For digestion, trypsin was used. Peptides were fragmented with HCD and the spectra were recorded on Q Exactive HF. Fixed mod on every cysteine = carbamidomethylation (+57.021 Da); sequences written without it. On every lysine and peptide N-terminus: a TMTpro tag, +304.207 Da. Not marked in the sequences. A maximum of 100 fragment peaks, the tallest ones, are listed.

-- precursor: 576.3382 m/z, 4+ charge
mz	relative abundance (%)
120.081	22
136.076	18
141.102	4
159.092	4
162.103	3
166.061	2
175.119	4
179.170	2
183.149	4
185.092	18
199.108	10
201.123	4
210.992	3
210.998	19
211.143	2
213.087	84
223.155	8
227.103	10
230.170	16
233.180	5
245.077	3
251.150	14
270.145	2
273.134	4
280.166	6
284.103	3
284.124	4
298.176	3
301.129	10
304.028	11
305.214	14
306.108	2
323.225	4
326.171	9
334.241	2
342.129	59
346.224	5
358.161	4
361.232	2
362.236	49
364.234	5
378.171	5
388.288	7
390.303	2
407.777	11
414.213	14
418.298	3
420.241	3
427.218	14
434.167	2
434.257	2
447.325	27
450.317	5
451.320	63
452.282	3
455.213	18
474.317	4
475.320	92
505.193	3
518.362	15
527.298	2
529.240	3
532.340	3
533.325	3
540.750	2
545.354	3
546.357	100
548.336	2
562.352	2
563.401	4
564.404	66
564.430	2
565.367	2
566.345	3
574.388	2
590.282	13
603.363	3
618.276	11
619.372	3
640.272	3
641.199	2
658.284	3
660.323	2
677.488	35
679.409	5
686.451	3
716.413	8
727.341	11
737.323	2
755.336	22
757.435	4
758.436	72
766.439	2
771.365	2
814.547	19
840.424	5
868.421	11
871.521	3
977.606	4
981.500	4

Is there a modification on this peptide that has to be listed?
None to report.

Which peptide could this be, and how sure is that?
GLAPDLPEDLYHLIK
ID confidence: high, 99%
Not ruled out: none in contention

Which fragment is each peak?
ion	m/z
imm Y	136.076
LP-CO internal	183.149
PD-CO internal	185.092
PE-CO internal	199.108
LP internal	211.143
PD internal	213.087
HL-CO internal	223.155
PE internal	227.103
ED internal	245.077
HL internal	251.150
YH-CO internal	273.134
APD internal	284.124
YH internal	301.129
tag ion	305.214
PDL internal	326.171
a1	334.241
PED internal	342.129
EDL internal	358.161
b1	362.236
y6+++	364.234
y4++	407.777
LYH internal	414.213
a2	447.325
y1	451.320
DLPE internal	455.213
b2	475.320
a3	518.362
LYHL internal	527.298
DLYH internal	529.240
b3	546.357
y2	564.404
y7++	603.363
PEDLY internal	618.276
y3	677.488
y9++	716.413
PEDLYH internal	755.336
b5	758.436
y4	814.547
b6	871.521
y5	977.606

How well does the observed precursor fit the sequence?
The calculated value is m/z 576.3380, and the resulting error is +0.3 ppm.

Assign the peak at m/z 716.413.
m/z 716.413 = y9++; the last 9 residues (PEDLYHLIK), charge 2+.

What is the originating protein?
Small ribosomal subunit protein uS15 (Rps13, P62278), residues 79 to 93; it is shared, with other genes numbering 5.

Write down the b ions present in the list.
b1, b2, b3, b5 and b6.